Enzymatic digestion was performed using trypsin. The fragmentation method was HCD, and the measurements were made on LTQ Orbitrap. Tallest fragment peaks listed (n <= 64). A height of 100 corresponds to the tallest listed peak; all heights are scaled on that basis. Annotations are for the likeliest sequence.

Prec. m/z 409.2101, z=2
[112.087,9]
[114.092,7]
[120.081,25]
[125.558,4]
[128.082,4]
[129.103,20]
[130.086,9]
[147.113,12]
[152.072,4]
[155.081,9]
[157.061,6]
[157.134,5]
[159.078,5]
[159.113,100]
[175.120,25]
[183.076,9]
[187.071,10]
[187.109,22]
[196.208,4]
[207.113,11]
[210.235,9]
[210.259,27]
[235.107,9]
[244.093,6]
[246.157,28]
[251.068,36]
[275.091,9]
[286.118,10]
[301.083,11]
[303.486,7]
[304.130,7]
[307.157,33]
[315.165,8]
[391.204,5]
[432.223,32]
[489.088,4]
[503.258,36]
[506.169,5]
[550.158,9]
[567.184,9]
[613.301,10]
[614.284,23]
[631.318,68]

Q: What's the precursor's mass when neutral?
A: 816.406 Da, calculated as (m/z − 1.00728) × 2.

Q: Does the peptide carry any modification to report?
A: No modifications to list.

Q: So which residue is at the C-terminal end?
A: R, arginine.

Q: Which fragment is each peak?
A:
m/z 159.11: a2
m/z 631.32: y6
m/z 503.26: y5
m/z 307.16: y6-H2O(2+)
m/z 432.22: y4
m/z 246.16: y2
m/z 175.12: y1
m/z 187.11: b2
m/z 187.07: int(GE)
m/z 112.09: imm R-NH3
m/z 315.17: b3
m/z 159.08: int(GE-CO)

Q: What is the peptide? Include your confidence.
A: SVQAGEAR
Confidence in the match: fairly confident

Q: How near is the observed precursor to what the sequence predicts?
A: Error -4.1 ppm vs. calculated m/z 409.2118.

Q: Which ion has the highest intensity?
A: Peak at m/z 159.113, assigned a2: the first 2 residues (SV), charge 1+, minus CO.

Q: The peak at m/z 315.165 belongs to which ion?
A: m/z 315.165 is b3: the first 3 residues (SVQ), charge 1+.

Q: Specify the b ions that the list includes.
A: b2 and b3.